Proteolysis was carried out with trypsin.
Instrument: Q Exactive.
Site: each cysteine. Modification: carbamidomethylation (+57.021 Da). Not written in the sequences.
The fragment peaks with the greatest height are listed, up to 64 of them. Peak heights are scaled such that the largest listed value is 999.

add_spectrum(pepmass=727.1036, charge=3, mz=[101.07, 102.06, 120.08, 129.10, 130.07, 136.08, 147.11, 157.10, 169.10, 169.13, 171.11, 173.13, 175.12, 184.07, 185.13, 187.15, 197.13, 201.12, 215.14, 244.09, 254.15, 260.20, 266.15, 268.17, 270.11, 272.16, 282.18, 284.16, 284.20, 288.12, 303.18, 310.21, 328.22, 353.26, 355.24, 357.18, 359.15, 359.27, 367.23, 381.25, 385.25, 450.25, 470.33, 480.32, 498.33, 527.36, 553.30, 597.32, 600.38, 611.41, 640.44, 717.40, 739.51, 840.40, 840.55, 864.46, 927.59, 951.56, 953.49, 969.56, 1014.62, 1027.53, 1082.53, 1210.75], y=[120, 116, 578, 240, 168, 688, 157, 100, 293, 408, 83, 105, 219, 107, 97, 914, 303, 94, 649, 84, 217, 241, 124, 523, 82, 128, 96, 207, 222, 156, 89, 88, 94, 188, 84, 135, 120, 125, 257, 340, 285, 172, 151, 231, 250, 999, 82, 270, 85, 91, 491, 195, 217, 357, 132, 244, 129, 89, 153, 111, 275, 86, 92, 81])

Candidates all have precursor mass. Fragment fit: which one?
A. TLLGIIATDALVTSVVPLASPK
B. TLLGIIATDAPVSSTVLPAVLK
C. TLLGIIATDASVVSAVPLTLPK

B

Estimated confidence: 99%
Identified fragments: 527.36 is y5+, 187.15 is a2+, 215.14 is b2+, 268.17 is int(APV), 640.44 is y6+, 381.25 is int(VLPA), 197.13 is b2-H2O+, 169.10 is int(AP), 385.25 is b4+, 1014.62 is y10+, 367.23 is b4-H2O+, 498.33 is b5+, 260.20 is y2+, 129.10 is y1-H2O+, 480.32 is b5-H2O+, 284.20 is int(LLG), 739.51 is y7+, 284.16 is int(PVS), 147.11 is y1+, 288.12 is int(ATD), 470.33 is a5+, 840.55 is y8+, 927.59 is y9+, 359.27 is y3+, 266.15 is int(PVS-H2O), 359.15 is int(ATDA), 969.56 is b10+, 173.13 is int(TV-CO), 185.13 is int(IA), 282.18 is int(LPA), 201.12 is int(TV), 328.22 is b3+, 611.41 is b6+, 951.56 is b10-H2O+, 310.21 is b3-H2O+, 355.24 is int(GIIA), 171.11 is int(LG), 270.11 is int(ATD-H2O), 1210.75 is y12+